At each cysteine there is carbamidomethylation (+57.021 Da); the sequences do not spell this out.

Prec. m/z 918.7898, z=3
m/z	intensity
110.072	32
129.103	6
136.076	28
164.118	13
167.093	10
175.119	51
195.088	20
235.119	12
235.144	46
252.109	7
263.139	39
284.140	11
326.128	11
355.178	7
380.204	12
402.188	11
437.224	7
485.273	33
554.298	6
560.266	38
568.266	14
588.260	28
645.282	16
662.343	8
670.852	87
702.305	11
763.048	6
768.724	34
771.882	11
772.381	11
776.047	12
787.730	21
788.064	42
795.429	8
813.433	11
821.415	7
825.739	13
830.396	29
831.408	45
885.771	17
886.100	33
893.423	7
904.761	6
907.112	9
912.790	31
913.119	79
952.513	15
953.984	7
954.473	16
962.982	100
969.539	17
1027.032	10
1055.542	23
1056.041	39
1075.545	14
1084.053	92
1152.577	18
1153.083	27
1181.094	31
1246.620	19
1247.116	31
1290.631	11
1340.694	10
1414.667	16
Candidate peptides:
1) VYMGHGGKPWVSDFSHPHYLAGRR | secure, 99%
Error: +2.8 ppm
Share of listed intensity explained: 88%
Bonds covered: 13 of 23
Source protein: Cytosolic non-specific dipeptidase (CNDP2, Q96KP4)
Protein positions: 376-399
Order not shown by the fragments: P9-W10, S12-D13, F14-H16, P17-R23
Annotated peaks:
110.072	32	H immonium
129.103	6	none
136.076	28	Y immonium
164.118	13	none
167.093	10	internal-GH-28
175.119	51	y1
195.088	20	internal-GH
235.119	12	internal-HP
235.144	46	a2
252.109	7	internal-GHG
263.139	39	b2
284.140	11	internal-PW
326.128	11	internal-MGH
355.178	7	none
380.204	12	internal-HGGK
402.188	11	none
437.224	7	none
485.273	33	y8^2
554.298	6	none
560.266	38	a5
568.266	14	none
588.260	28	b5
645.282	16	b6
662.343	8	y11-17^2
670.852	87	y11^2
702.305	11	b7
763.048	6	none
768.724	34	none
771.882	11	y13^2
772.381	11	y13^2 iso1
776.047	12	none
787.730	21	y21^3
788.064	42	y21^3 iso1
795.429	8	none
813.433	11	none
821.415	7	y14^2
825.739	13	none
830.396	29	b8
831.408	45	y22^3
885.771	17	y23^3
886.100	33	y23^3 iso1
893.423	7	none
904.761	6	none
907.112	9	none
912.790	31	prec-18^3
913.119	79	prec-17^3
952.513	15	y8-17
953.984	7	y16-18^2
954.473	16	y16-17^2
962.982	100	y16^2
969.539	17	y8
1027.032	10	y17^2
1055.542	23	y18^2
1056.041	39	y18^2 iso1
1075.545	14	y19-17^2
1084.053	92	y19^2
1152.577	18	y20^2
1153.083	27	y20^2 iso1
1181.094	31	y21^2
1246.620	19	y22^2
1247.116	31	y22^2 iso1
1290.631	11	b23^2
1340.694	10	y11
1414.667	16	b13

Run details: Organism: Homo sapiens. Digestion enzyme: trypsin. The data were collected using HCD fragmentation.